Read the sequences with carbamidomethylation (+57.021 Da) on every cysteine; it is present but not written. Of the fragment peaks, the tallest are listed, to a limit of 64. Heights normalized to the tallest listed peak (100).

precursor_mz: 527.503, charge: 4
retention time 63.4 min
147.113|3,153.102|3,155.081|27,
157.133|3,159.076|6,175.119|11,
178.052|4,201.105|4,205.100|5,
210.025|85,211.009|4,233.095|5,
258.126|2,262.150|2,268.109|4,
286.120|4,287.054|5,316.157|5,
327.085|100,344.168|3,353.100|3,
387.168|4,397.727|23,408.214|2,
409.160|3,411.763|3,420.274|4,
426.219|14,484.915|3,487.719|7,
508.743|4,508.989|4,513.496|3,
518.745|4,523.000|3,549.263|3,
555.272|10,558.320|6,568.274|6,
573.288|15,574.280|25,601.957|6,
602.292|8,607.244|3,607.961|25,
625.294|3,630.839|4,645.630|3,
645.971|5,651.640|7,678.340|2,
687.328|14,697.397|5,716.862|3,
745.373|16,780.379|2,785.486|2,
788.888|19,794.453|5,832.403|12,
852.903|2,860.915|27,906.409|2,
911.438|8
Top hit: GPMTGSSGGDR(me2)GGFKNFGGHR [75%]; GPMTGSSGGDRGGFK(me2)NFGGHR [10%]; none of these [15%]
The site of the modification is ambiguous.
Explained peaks for the leading candidate:
147.113|3 none,153.102|3 none,155.081|27 b2,
157.133|3 none,159.076|6 int TG,175.119|11 y1,
178.052|4 none,201.105|4 none,205.100|5 y4-NH3²⁺,
210.025|85 none,211.009|4 none,233.095|5 int MT,
258.126|2 a3,262.150|2 none,268.109|4 b3-H2O,
286.120|4 b3,287.054|5 none,316.157|5 none,
327.085|100 none,344.168|3 y6²⁺,353.100|3 none,
387.168|4 b4,397.727|23 none,408.214|2 y7²⁺,
409.160|3 none,411.763|3 none,420.274|4 none,
426.219|14 y4,484.915|3 none,487.719|7 none,
508.743|4 none,508.989|4 none,513.496|3 none,
518.745|4 none,523.000|3 precursor-H2O⁴⁺,549.263|3 none,
555.272|10 y16³⁺,558.320|6 none,568.274|6 none,
573.288|15 y5,574.280|25 y17³⁺,601.957|6 none,
602.292|8 none,607.244|3 none,607.961|25 y18³⁺,
625.294|3 none,630.839|4 y11²⁺,645.630|3 none,
645.971|5 none,651.640|7 y19³⁺,678.340|2 none,
687.328|14 y6,697.397|5 none,716.862|3 y13²⁺,
745.373|16 y14²⁺,780.379|2 y15-NH3²⁺,785.486|2 none,
788.888|19 y15²⁺,794.453|5 none,832.403|12 y16²⁺,
852.903|2 none,860.915|27 y17²⁺,906.409|2 none,
911.438|8 y18²⁺

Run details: The study covers Homo sapiens and Mus musculus. Proteolysis was carried out with trypsin. Instrument used: Q Exactive.